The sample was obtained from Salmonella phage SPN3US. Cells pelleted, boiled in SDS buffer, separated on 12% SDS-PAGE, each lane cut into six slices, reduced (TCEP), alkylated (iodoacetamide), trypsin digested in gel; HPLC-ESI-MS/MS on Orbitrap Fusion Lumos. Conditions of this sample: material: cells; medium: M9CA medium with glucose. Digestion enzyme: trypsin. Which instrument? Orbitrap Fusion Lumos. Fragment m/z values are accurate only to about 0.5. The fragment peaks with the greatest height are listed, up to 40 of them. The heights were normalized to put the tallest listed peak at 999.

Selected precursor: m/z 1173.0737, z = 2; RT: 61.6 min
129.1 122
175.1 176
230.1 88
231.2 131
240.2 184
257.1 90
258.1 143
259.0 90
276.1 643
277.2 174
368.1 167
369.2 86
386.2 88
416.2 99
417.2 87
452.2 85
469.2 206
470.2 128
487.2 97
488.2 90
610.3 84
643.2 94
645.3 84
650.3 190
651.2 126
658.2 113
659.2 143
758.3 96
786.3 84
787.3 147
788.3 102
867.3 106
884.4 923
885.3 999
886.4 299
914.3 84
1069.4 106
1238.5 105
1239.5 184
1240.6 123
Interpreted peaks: 175.1 is y(1), 276.1 is y(2), 650.3 is y(6), 787.3 is y(7), 884.4 is y(8), 1238.5 is y(12), 386.2 is b(3), 487.2 is b(4), 867.3 is y(8)-NH3, 240.2 is b(2)-H2O, 368.1 is b(3)-H2O, 469.2 is b(4)-H2O, 658.2 is b(6)-NH3, 230.1 is a(2), 258.1 is b(2) or y(2)-H2O
Suggested sequence: EQQTSTFLGN[+0.9840]GIAIPHGTTDTR 0.40 or another sequence or form 0.60
Observed mass: 2344.133 Da